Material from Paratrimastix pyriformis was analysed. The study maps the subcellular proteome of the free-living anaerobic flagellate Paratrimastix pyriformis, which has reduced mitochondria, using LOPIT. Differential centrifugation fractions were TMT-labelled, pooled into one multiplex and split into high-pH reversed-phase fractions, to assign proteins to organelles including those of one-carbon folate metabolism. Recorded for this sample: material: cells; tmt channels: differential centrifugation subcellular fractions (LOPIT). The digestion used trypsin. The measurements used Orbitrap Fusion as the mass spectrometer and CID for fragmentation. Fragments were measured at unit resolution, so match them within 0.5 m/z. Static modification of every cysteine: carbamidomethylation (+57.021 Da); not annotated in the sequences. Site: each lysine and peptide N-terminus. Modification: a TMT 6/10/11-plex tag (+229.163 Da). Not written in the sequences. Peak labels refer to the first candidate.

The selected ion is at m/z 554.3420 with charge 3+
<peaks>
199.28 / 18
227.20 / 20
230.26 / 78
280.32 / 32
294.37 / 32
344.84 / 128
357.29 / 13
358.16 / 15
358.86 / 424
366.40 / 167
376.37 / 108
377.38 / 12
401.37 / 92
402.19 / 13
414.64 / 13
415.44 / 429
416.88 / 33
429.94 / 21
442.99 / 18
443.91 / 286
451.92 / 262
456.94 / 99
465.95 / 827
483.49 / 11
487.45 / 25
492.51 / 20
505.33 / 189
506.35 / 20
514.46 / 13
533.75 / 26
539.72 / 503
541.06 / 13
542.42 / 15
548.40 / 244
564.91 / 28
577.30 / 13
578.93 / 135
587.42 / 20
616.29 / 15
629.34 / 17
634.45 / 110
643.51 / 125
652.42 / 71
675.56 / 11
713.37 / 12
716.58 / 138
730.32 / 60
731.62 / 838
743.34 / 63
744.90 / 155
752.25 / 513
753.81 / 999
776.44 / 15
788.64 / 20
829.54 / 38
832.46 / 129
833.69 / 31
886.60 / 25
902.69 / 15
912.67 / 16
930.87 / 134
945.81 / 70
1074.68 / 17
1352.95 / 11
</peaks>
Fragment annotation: 376.37 = y(1), 505.33 = y(2), 634.45 = y(3), 731.62 = y(4), 366.40 = y(4) 2+, 832.46 = y(5), 416.88 = y(5) 2+, 945.81 = y(6), 1074.68 = y(7), 294.37 = b(1) 2+, 716.58 = b(2), 358.86 = b(2) 2+, 829.54 = b(3), 415.44 = b(3) 2+, 930.87 = b(4), 465.95 = b(4) 2+, 578.93 = b(6) 2+, 643.51 = b(7) 2+, 487.45 = y(2)-H2O, 456.94 = b(4)-H2O 2+, 548.40 = parent-H2O 3+, 377.38 = y(1) M+1, 506.35 = y(2) M+1
Candidate peptides:
1. KELTPEEK (99%)
Precursor mass error: +1.6 ppm
Bonds covered: 7 of 7
Organism: Paratrimastix pyriformis
Measured neutral mass: 1660.004 Da